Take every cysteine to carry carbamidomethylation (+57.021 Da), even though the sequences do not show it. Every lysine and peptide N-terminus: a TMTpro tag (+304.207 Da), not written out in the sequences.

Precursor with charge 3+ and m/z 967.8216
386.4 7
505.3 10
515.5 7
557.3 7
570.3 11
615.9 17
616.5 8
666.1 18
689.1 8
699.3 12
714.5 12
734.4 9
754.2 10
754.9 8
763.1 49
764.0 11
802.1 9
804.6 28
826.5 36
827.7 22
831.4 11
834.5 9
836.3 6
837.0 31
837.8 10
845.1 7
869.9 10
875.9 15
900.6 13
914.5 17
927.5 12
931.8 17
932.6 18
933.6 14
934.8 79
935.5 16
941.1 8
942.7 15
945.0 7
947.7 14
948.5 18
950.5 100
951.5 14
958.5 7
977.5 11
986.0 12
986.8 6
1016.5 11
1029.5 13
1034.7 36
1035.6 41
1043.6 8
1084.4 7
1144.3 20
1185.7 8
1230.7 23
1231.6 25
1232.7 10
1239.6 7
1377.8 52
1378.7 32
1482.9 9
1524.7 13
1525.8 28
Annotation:
  386.4 y3+ +NPR
  826.5 y7+
  714.5 y13++
  1524.7 y14+ +P
  763.1 y14++
  836.3 y15++ +F
  934.8 y17++ +PV
  804.6 b5+
  1034.7 b7+ +ET
  1230.7 b9+ +PV
  1377.8 b10+ +F
  1016.5 b7-H2O+
  505.3 a2+
  827.7 y7+ 13C
  1378.7 b10+ 13C
Leading candidate: LDLSAETPVFPGN(+0.98)GDEQPLTENPR [low] or LDLSAETPVFPGNGDEQ(+0.98)PLTENPR [very low]
Localization is not certain.
Measured neutral mass: 2900.443 Da

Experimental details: Sample organism: Rattus norvegicus. The sample: material: neurointermediate lobe of pituitary; strain: Sprague Dawley; fraction: 12. The peptides result from digestion with trypsin. The spectra come from Orbitrap Fusion Lumos, and fragmentation was by CID. Low-resolution MS/MS; allow 0.5 m/z on fragment masses.